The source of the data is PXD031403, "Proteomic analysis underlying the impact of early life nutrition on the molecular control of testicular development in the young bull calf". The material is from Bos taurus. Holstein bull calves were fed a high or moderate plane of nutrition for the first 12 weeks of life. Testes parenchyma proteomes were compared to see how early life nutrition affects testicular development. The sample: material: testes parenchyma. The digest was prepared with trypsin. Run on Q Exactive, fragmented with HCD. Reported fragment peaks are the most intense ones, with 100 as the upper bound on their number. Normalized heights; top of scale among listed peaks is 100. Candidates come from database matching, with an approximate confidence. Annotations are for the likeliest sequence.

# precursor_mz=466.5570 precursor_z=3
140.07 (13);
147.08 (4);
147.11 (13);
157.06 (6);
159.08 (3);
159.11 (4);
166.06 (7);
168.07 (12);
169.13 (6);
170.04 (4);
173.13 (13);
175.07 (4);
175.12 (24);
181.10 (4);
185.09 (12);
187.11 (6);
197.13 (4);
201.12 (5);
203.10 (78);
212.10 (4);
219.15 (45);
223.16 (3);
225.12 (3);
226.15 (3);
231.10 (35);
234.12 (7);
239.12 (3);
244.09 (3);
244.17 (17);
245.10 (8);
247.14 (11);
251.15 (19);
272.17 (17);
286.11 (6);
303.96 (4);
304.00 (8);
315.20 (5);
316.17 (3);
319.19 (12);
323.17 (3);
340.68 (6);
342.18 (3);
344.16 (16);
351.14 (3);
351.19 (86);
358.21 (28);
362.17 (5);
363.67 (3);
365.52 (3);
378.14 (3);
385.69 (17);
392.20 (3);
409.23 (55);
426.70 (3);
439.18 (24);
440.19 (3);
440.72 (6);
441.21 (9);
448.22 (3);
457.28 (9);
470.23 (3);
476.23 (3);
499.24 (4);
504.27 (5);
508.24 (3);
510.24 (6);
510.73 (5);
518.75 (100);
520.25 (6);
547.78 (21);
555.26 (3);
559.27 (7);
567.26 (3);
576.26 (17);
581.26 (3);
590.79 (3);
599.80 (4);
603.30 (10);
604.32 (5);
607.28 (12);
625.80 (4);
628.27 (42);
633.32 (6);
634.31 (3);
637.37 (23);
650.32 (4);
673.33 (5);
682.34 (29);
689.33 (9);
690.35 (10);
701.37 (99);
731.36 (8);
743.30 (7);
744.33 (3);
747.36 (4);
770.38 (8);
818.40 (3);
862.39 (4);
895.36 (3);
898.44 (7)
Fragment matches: 175.12 is y1, 409.23 is y3, 340.68 is y5 2+, 470.23 is y8 2+, 518.75 is y9 2+, 576.26 is y10 2+, 625.80 is y11 2+, 247.14 is b2, 362.17 is b3, 392.20 is y3-NH3, 510.24 is y9-NH3 2+, 567.26 is y10-H2O 2+, 344.16 is b3-H2O, 441.21 is b4-H2O, 219.15 is a2, 628.27 is internal-PGSDRD
Candidate sequences:
- FVDPGSDRDPHR | 0.99
Modified residues: none | Elemental formula: C59H88N20O20 | Mass error: +0.6 ppm | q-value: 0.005 | Species: Bos taurus | Neutral mass: 1396.649 Da